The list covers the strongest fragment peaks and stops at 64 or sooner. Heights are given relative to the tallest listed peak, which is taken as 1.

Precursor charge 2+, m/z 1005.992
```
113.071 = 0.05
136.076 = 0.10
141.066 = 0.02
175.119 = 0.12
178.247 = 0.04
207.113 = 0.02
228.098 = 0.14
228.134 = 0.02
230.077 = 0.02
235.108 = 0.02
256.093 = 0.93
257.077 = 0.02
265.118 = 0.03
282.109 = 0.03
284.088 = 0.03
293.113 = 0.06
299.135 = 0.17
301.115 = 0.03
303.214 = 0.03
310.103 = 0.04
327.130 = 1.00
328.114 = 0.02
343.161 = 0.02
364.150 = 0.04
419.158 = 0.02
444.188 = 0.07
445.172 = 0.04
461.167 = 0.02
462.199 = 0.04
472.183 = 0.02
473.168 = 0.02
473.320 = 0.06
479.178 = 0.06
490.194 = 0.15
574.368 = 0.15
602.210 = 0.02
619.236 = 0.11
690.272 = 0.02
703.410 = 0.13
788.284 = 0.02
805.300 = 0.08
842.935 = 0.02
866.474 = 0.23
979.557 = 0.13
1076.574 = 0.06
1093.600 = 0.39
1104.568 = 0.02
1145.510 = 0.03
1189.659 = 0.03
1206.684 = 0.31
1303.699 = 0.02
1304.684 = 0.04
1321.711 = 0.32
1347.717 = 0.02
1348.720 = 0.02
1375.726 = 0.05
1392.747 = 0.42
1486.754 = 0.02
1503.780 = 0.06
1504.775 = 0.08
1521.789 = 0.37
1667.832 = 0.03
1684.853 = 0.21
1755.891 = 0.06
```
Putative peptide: [Delta:H(2)C(2)]-NDAYEADINLYETGLKR (80%)
Annotation: 175.119 y1, 303.214 y2, 473.320 y4, 574.368 y5, 703.410 y6, 866.474 y7, 979.557 y8, 1093.600 y9, 1206.684 y10, 1321.711 y11, 1392.747 y12, 1521.789 y13, 1684.853 y14, 842.935 y14 2+, 1755.891 y15, 141.066 b1, 256.093 b2, 327.130 b3, 490.194 b4, 619.236 b5, 690.272 b6, 805.300 b7, 1145.510 b10, 1076.574 y9-NH3, 1189.659 y10-NH3, 1303.699 y11-H2O, 1304.684 y11-NH3, 1375.726 y12-NH3, 1503.780 y13-H2O, 1504.775 y13-NH3, 1667.832 y14-NH3, 310.103 b3-NH3, 472.183 b4-H2O, 473.168 b4-NH3, 602.210 b5-NH3, 113.071 a1, 228.098 a2, 299.135 a3, 462.199 a4, 207.113 AY-CO internal, 228.134 IN internal, 235.108 AY internal, 265.118 YE-CO internal, 293.113 YE internal, 343.161 DIN internal, 364.150 AYE internal, 479.178 DAYE internal, 136.076 imm Y

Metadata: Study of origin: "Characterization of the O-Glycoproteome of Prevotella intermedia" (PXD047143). The sample was taken from Prevotella intermedia ATCC 25611 = DSM 20706. Cleavage enzyme: trypsin. The measurements were made on Orbitrap Fusion Lumos.